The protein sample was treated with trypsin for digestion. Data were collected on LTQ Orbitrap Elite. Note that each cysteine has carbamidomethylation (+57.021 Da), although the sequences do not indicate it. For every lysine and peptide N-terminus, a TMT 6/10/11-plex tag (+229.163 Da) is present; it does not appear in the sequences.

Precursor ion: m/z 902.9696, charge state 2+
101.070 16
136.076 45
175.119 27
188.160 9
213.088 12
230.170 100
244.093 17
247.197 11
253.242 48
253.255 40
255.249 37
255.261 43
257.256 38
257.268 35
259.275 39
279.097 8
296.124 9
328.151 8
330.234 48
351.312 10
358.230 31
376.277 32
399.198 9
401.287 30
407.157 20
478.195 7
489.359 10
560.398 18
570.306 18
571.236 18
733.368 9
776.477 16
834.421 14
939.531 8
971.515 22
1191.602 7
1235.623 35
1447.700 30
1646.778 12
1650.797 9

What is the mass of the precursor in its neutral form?
The value is 1803.925 Da, the product of (m/z − 1.00728) and 2.

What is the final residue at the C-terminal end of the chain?
Residue: arginine (R).

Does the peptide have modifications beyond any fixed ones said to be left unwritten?
No, none.

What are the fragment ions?
175.12 is y1, 401.29 is y3, 971.52 is y8, 1235.62 is y10, 1447.70 is y12, 358.23 is b1, 570.31 is b3, 733.37 is b4, 834.42 is b5, 330.23 is a1, 328.15 is int PTE, 571.24 is int PTEQD, 101.07 is imm. Q, 136.08 is imm. Y, 230.17 is cleaved tag

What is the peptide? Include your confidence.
{"QPDYTPTEQDILR": "99%"}

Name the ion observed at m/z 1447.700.
The peak at m/z 1447.700 is the ion y12, which here means the last 12 residues (PDYTPTEQDILR), charge 1+.

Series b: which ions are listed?
b1, b3, b4 and b5.

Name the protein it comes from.
Guanine nucleotide-binding protein G(s) subunit alpha (MGAL_10B058888, A0A8B6HDX4), residues 173 to 185.